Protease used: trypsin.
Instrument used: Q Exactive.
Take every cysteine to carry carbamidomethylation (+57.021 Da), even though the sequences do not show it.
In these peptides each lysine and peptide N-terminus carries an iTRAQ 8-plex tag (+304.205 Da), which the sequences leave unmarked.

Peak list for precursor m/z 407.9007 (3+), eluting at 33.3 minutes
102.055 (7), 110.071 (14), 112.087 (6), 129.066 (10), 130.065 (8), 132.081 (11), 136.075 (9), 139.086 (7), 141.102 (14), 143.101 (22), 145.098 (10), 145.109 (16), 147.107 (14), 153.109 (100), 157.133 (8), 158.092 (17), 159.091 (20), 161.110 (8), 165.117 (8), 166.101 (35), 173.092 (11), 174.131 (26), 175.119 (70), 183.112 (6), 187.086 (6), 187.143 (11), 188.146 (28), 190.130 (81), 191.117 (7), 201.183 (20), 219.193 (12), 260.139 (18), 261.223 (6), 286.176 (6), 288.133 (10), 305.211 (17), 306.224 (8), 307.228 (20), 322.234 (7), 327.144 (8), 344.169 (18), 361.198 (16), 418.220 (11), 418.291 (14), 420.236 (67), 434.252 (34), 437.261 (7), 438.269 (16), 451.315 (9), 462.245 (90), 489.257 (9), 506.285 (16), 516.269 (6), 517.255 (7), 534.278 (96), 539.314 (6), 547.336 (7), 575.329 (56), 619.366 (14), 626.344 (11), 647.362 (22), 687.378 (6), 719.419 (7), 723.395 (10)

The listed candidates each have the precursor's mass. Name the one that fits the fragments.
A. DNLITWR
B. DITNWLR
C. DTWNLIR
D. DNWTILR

Answer: A
Matched b and y ion counts: 7 for A, 2 for B, 2 for C and 3 for D.

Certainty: firm, 98%
Fragment annotation: {"112.087": "R-NH3 immonium", "158.092": "y1-NH3", "159.091": "W immonium", "175.119": "y1", "260.139": "int TW-CO", "288.133": "int TW", "305.211": "tag ion", "344.169": "y2-NH3", "361.198": "y2", "420.236": "b1", "462.245": "y3", "506.285": "a2", "516.269": "b2-H2O", "517.255": "b2-NH3", "534.278": "b2", "575.329": "y4", "619.366": "a3", "647.362": "b3"}